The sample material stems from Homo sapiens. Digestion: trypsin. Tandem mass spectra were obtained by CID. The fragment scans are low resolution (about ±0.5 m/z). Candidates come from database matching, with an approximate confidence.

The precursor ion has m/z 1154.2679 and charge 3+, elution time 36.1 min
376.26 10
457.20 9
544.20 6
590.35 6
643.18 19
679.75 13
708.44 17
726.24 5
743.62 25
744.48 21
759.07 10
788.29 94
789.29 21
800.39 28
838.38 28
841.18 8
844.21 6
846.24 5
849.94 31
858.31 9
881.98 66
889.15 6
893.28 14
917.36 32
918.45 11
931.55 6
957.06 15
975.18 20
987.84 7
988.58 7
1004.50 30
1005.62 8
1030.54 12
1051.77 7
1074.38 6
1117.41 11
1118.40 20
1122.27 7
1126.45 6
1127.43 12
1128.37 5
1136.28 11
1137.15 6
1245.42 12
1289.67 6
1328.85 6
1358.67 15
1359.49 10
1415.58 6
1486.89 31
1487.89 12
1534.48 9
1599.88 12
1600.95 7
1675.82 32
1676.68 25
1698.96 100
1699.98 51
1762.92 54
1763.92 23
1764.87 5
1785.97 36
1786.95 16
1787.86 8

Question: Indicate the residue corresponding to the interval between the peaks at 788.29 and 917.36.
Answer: Taking the difference yields 129.07, in agreement with glutamate (E), residue mass 129.04.

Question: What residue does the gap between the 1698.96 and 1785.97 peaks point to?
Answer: The distance between the peaks is 87.01, which fits the residue mass of serine (S), 87.03.

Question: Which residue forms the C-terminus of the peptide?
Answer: Lysine (K).

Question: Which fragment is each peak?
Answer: 376.26 y(1) +K[+229.1629], 590.35 y(3) +TL, 788.29 y(5) +PT, 917.36 y(6) +E, 1004.50 y(7) +S, 1289.67 y(10) +GDL, 1675.82 y(13) +PEC[+57.0215], 838.38 y(13)²⁺, 1762.92 y(14) +S, 881.98 y(14)²⁺, 931.55 y(15)²⁺ +V, 987.84 y(16)²⁺ +L, 457.20 b(2) +[+229.1629]-QV, 544.20 b(3) +S, 643.18 b(4) +V, 858.31 b(6) +TN, 1030.54 b(8) +DG, 1245.42 b(10) +SQ, 1358.67 b(11) +L, 1415.58 b(12) +G, 708.44 b(12)²⁺, 1599.88 b(14) +AL, 800.39 b(14)²⁺, 1698.96 b(15) +V, 849.94 b(15)²⁺, 1785.97 b(16) +S, 893.28 b(16)²⁺, 841.18 b(15)-H2O²⁺, 1534.48 b(28)-H2O²⁺, 1117.41 b(9) or y(8), 1486.89 b(27)²⁺ or b(13), 789.29 y(5) 13C, 918.45 y(6) 13C, 1005.62 y(7) 13C, 1600.95 b(14) 13C, 1676.68 y(13) 13C, 1699.98 b(15) 13C, 1763.92 y(14) 13C, 1786.95 b(16) 13C

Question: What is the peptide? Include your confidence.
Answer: [+229.1629]-QVSVTNDGSQLGALVSPEC[+57.0215]GDLSEPTTLK[+229.1629] [99%]

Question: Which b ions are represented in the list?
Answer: b2, b3, b4, b6, b8, b10, b11, b12, b14, b15 and b16.